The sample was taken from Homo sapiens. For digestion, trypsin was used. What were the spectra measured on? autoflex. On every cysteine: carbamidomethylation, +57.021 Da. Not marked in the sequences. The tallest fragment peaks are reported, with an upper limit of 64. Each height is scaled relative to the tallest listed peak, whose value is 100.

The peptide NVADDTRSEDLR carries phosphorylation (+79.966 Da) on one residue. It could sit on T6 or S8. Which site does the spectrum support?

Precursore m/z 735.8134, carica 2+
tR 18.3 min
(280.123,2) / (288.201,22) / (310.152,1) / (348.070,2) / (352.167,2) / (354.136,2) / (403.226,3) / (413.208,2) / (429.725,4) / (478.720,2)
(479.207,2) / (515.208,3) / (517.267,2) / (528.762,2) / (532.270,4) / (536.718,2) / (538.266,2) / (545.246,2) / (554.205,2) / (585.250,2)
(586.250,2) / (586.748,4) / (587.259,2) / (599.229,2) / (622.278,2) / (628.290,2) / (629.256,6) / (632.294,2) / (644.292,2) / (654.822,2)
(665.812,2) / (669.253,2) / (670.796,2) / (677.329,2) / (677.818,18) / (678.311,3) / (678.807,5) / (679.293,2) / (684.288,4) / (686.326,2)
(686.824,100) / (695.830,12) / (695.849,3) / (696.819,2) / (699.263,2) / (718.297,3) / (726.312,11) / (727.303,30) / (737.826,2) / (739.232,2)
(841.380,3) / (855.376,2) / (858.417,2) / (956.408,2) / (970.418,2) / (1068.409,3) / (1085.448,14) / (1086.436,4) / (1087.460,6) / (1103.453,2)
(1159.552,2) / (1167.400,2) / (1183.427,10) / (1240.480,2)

The evidence from y5 at 699.263 and y6 at 855.376 fits S8 and not T6. The modification sits at S8, so the peptide is NVADDTRS[Phospho]EDLR.

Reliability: 0.95
Peak assignments: 288.201 y2, 403.226 y3, 532.270 y4, 699.263 y5, 855.376 y6, 956.408 y7, 478.720 y7^2, 629.256 y10^2, 515.208 b5, 1068.409 b9, 1183.427 b10, 429.725 y7-H3PO4^2, 1159.552 y10-H3PO4, 1240.480 y10-NH3, 599.229 b6-NH3, 841.380 b8-H3PO4, 970.418 b9-H3PO4, 1085.448 b10-H3PO4, 686.824 prec-H3PO4^2, 727.303 prec-NH3^2